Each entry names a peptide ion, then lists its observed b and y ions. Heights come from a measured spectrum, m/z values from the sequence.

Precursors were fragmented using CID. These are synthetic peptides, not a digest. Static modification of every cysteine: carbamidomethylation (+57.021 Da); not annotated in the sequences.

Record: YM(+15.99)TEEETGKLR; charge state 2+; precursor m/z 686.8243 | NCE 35
287.687[10] y5++
288.203[120] y2
311.106[200] b2
412.154[160] b3
416.298[100] y3
416.730[50] y7++
473.319[140] y4
481.251[70] y8++
531.775[440] y9++
541.196[519] b4
543.226[50] b9++
574.367[430] y5
599.768[160] b10++
605.293[370] y10++
670.239[999] b5
703.410[330] y6
799.281[80] b6
832.452[549] y7
900.329[30] b7
957.351[40] b8
961.495[440] y8
1062.543[879] y9
1085.446[40] b9
1198.530[130] b10

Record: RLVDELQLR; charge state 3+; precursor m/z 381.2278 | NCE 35
175.119[60] y1
185.134[10] b3++
208.634[90] y3++
242.648[30] b4++
265.176[160] y4++
270.192[30] b2
288.203[340] y2
307.169[100] b5++
329.698[20] y5++
363.711[619] b6++
369.261[150] b3
416.262[999] y3
427.740[230] b7++
484.288[130] b4
529.346[120] y4
613.330[599] b5
726.414[50] b6

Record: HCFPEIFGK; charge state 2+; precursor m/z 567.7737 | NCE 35
204.134[90] y2
298.097[450] b2
336.134[100] b5++
351.203[230] y3
419.229[70] y7++
445.165[140] b3
464.287[190] y4
499.244[90] y8++
593.329[20] y5
671.261[160] b5
690.382[509] y6
784.345[290] b6
837.451[999] y7
931.413[210] b7
988.435[120] b8
997.481[679] y8

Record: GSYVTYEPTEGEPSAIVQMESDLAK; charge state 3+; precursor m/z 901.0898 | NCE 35
308.124[26] b3
331.234[141] y3
397.192[26] y7++
407.193[102] b4
446.261[218] y4
461.221[51] y8++
508.240[128] b5
510.755[154] y9++
533.293[230] y5
567.297[38] y10++
646.332[38] y12++
662.336[461] y6
671.304[230] b6
694.858[653] y13++
759.379[346] y14++
787.890[359] y15++
793.376[819] y7
800.346[563] b7
852.411[77] y16++
921.435[730] y8
951.462[423] y18++
998.447[166] b9
1015.983[461] y19++
1020.503[999] y9
1097.515[371] y20++
1127.489[102] b10
1133.587[230] y10
1148.038[628] y21++
1184.511[51] b11
1197.573[154] y22++
1204.624[128] y11
1279.104[384] y23++
1291.656[26] y12
1313.553[166] b12
1388.709[166] y13
1410.606[26] b13
1497.638[38] b14
1517.752[51] y14
1568.675[26] b15
1574.773[13] y15
1681.759[51] b16

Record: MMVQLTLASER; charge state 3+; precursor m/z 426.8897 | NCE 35
175.119[70] y1
231.619[35] y4++
263.088[193] b2
288.161[158] y5++
304.162[35] y2
338.685[315] y6++
362.157[53] b3
391.194[263] y3
395.227[175] y7++
459.256[70] y8++
462.231[999] y4
490.215[158] b4
508.790[315] y9++
574.311[210] y10++
575.315[771] y5
603.299[736] b5
676.362[88] y6
704.347[351] b6
817.431[53] b7

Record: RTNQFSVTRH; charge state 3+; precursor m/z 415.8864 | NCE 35
156.077[330] y1
186.603[30] b3++
207.116[50] y3++
250.632[100] b4++
256.651[140] y4++
258.156[240] b2
300.167[280] y5++
312.178[100] y2
324.167[80] b5++
367.683[300] b6++
372.199[210] b3
373.701[250] y6++
413.226[20] y3
437.730[20] y7++
467.741[30] b8++
494.752[30] y8++
500.258[999] b4
512.294[809] y4
545.791[799] b9++
599.326[849] y5
647.326[240] b5
734.358[120] b6
746.394[150] y6
833.426[20] b7

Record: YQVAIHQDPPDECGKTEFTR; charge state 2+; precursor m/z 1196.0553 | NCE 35
712.378[65] b6
718.827[16] y12++
840.436[65] b7
908.900[49] y15++
955.463[999] b8
998.472[33] y8
1000.960[16] y17++
1050.494[16] y18++
1127.515[147] y9
1242.542[49] y10
1264.596[65] b11
1339.595[16] y11
1393.638[16] b12
1436.647[835] y12
1551.674[16] y13
1553.669[33] b13

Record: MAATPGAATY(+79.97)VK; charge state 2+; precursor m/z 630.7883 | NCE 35
203.085[40] b2
246.181[10] y2
274.122[80] b3
375.170[220] b4
443.707[140] y8++
489.211[20] y3
494.231[80] y9++
529.750[50] y10++
565.268[30] y11++
590.259[30] y4
600.281[30] b7
661.296[50] y5
671.318[20] b8
732.333[20] y6
772.366[10] b9
789.354[50] y7
886.407[999] y8
987.455[110] y9
1015.395[10] b10
1058.492[70] y10
1114.464[10] b11
1129.529[10] y11

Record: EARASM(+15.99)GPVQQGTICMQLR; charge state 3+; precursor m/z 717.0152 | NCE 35
258.132[28] b5++
274.155[28] y4++
288.203[69] y2
331.650[28] b6++
354.170[42] y5++
357.188[42] b3
408.687[55] b8++
410.712[83] y6++
416.262[139] y3
428.225[83] b4
458.221[97] b9++
461.236[55] y7++
489.747[55] y8++
515.257[69] b5
522.251[291] b10++
547.302[139] y4
553.776[139] y9++
586.280[444] b11++
614.791[236] b12++
617.805[222] y10++
662.293[111] b6
665.314[278] b13++
667.339[139] y11++
707.333[999] y5
719.314[28] b7
744.377[83] y13++
801.872[208] b15++
816.367[42] b8
817.894[55] y14++
820.417[278] y6
861.410[125] y15++
867.392[83] b16++
896.929[69] y16++
915.435[291] b9
921.464[180] y7
931.421[125] b17++
974.979[55] y17++
978.486[430] y8
987.963[139] b18++
1043.494[97] b10
1106.545[139] y9
1171.552[55] b11
1234.603[69] y10